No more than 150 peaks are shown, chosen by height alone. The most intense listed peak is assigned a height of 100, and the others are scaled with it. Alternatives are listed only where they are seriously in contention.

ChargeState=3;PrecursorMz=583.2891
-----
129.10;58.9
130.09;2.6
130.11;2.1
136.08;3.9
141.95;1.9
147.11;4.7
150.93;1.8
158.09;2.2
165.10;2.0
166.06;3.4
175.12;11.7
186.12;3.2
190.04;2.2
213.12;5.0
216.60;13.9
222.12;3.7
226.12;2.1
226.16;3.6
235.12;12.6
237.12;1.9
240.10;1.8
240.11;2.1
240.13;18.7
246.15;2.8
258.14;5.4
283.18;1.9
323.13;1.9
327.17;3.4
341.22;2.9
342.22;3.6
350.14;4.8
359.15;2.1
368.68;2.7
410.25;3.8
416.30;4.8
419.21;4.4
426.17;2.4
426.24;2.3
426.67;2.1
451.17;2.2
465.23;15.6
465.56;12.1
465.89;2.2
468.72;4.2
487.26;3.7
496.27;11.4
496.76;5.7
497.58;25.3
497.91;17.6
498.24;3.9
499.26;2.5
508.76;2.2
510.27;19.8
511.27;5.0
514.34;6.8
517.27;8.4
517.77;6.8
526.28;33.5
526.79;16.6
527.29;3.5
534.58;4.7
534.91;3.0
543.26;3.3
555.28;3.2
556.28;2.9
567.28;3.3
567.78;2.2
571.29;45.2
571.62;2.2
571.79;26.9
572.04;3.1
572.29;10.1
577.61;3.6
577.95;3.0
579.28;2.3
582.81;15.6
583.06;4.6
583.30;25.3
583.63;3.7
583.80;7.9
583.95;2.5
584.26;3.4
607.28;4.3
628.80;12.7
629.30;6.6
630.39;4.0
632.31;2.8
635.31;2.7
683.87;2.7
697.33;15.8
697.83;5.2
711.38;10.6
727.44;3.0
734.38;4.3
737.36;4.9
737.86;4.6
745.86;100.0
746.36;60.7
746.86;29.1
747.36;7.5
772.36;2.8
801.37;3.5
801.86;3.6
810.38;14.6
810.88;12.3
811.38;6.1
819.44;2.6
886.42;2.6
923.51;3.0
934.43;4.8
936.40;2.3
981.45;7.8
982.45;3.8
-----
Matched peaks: 136.08 [imm(Y)] | 158.09 [y1-NH3] | 165.10 [y3-H2O^2+] | 175.12 [y1] | 235.12 [internal-PH] | 240.13 [b2-H2O] | 246.15 [y2] | 258.14 [b2] | 350.14 [internal-PHD] | 465.23 [y11^3+] | 465.56 [y11^3+ isotope] | 465.89 [y11^3+ 2nd isotope] | 497.58 [y12^3+] | 497.91 [y12^3+ isotope] | 498.24 [y12^3+ 2nd isotope] | 510.27 [y4] | 571.29 [y9^2+] | 571.79 [y9^2+ isotope] | 572.29 [y9^2+ 2nd isotope] | 577.61 [precursor-NH3^3+] | 579.28 [a5] | 607.28 [b5] | 628.80 [y10^2+] | 629.30 [y10^2+ isotope] | 697.33 [y11^2+] | 697.83 [y11^2+ isotope] | 737.36 [y12-NH3^2+] | 737.86 [y12-NH3^2+ isotope] | 745.86 [y12^2+] | 746.36 [y12^2+ isotope] | 746.86 [y12^2+ 2nd isotope] | 772.36 [y6] | 801.37 [y13-H2O^2+] | 801.86 [y13-H2O^2+ isotope] | 810.38 [y13^2+] | 810.88 [y13^2+ isotope] | 811.38 [y13^2+ 2nd isotope] | 886.42 [y7]
Leading candidate: KEPHDVRNFDYTAR 99%
PTMs: none; Elemental formula: C76H114N24O24; Calculated mass: 1746.8438 Da; Error: +1.0 ppm; Intensity explained: 56%; Bond coverage: 10 of 13; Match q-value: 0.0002; Taxon: Mus musculus; Order not fixed by the main ion series: V6-R7, F9-D10, Y11-T12

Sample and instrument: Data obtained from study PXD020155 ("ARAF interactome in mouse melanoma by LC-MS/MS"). Sample source (organism): Mus musculus. Sample details: strain: NRAS-mutated mouse melanoma cells; material: cultured melanoma cells; medium: HAM F-12 with 10% fetal bovine serum; extract: anti-ARAF immunoprecipitation, on-bead tryptic digest. Proteolytic enzyme: trypsin. The mass spectrometer used was Q Exactive HF-X, with HCD as the fragmentation method.